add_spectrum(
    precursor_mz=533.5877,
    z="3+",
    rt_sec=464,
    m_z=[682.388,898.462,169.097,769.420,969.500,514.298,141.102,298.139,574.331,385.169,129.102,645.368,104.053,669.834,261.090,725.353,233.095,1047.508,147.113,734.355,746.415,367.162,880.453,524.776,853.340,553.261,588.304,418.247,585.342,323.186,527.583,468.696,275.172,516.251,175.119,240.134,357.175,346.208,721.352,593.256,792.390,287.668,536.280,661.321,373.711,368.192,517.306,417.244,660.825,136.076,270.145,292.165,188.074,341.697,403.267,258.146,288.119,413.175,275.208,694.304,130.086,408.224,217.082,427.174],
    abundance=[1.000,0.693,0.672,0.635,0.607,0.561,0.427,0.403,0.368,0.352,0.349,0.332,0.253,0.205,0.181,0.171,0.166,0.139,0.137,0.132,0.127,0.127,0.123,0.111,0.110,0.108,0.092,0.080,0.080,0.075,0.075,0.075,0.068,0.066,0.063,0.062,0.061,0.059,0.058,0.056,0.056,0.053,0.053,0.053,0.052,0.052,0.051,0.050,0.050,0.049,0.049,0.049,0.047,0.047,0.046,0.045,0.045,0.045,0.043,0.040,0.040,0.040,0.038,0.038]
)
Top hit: MEYKDDATAGNGAKK, probability 0.99
Modified residues: none; Precursor error: +0.4 ppm; Bond coverage: 11 of 14; Taxon: Akkermansia muciniphila; Precursor neutral mass: 1597.741 Da
What each peak is: 104.053 = immonium M, 129.102 = y1-H2O, 130.086 = y1-NH3, 136.076 = immonium Y, 147.113 = y1, 233.095 = a2, 261.090 = b2, 275.208 = y2, 287.668 = y6(2+), 288.119 = int(DAT), 323.186 = y7(2+), 373.711 = y8(2+), 403.267 = y4, 427.174 = b7(2+), 468.696 = b8-H2O(2+), 517.306 = y5, 527.583 = prec-H2O(3+), 574.331 = y6, 588.304 = y12(2+), 645.368 = y7, 660.825 = y13-H2O(2+), 661.321 = y13-NH3(2+), 669.834 = y13(2+), 725.353 = y14-H2O(2+), 734.355 = y14(2+), 746.415 = y8, 853.340 = b7, 1047.508 = y11

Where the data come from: Taxonomy: Akkermansia muciniphila ATCC BAA-835. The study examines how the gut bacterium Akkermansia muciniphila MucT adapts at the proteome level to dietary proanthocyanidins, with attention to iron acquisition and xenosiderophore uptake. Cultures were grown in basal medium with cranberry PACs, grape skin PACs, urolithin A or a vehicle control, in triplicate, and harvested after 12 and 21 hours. Experimental condition: strain: MucT (ATCC BAA-835); material: cells; medium: basal medium; treatment: vehicle control; time: 12 h. The peptides result from digestion with trypsin. Fragmentation by HCD; spectra measured on Orbitrap Exploris 480.